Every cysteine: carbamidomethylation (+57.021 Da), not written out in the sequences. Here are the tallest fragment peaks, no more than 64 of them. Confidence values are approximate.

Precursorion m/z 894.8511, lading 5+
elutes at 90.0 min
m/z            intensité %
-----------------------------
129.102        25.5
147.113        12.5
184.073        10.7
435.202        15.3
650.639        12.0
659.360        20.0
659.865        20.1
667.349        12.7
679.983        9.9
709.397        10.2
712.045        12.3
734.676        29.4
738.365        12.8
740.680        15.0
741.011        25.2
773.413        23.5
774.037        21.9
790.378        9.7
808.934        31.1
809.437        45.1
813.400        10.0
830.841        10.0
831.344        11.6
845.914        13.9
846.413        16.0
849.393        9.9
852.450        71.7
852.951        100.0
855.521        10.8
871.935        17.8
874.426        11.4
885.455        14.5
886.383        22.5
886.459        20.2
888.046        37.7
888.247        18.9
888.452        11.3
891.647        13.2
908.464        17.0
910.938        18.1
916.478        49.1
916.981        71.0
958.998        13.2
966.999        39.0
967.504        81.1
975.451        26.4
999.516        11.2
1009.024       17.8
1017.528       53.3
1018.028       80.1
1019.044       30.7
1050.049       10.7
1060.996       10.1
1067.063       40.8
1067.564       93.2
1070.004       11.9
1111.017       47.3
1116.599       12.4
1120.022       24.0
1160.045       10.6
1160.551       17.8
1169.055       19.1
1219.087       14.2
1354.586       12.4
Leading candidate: NREELDKYWSQQIEESTTVVTTQSAEVGAAETTLTELRR isolated at M+1
Conf.: toss-up
Other possibilities: NREELDKYWSQ(+0.98)QIEESTTVVTTQSAEVGAAETTLTELRR - long shot; NREELDKYWSQQ(+0.98)IEESTTVVTTQSAEVGAAETTLTELRR - long shot; N(+0.98)REELDKYWSQQIEESTTVVTTQSAEVGAAETTLTELRR - long shot
Taxon: Homo sapiens
Measured neutral mass: 4469.219 Da (M+1 peak)
Fragment matches (best match): 659.360 (y12 2+), 773.413 (y14 2+), 808.934 (y15 2+), 852.450 (y16 2+), 916.478 (y17 2+), 966.999 (y18 2+), 1017.528 (y19 2+), 1067.063 (y20 2+), 1116.599 (y21 2+), 845.914 (b13 2+), 1169.055 (b19 2+), 846.413 (b21 3+), 1009.024 (y19-NH3 2+), 1111.017 (b18-NH3 2+), 1160.045 (b19-H2O 2+), 1160.551 (b19-NH3 2+), 659.865 (y12 2+ iso1), 809.437 (y15 2+ iso1), 852.951 (y16 2+ iso1), 916.981 (y17 2+ iso1), 967.504 (y18 2+ iso1), 1018.028 (y19 2+ iso1), 1067.564 (y20 2+ iso1)

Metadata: The biological source of the sample is Homo sapiens. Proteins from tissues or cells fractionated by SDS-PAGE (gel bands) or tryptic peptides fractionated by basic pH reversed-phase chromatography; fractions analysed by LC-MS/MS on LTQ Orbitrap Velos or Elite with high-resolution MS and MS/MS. Sample details: clinical group: histologically normal; time: fetal; material: liver; extract: basic reversed-phase peptide fractionation; method: basic reversed-phase fractionation, LTQ Orbitrap Elite; fraction: 13. Proteins were cut into peptides with trypsin. For these spectra the fragmentation method was HCD.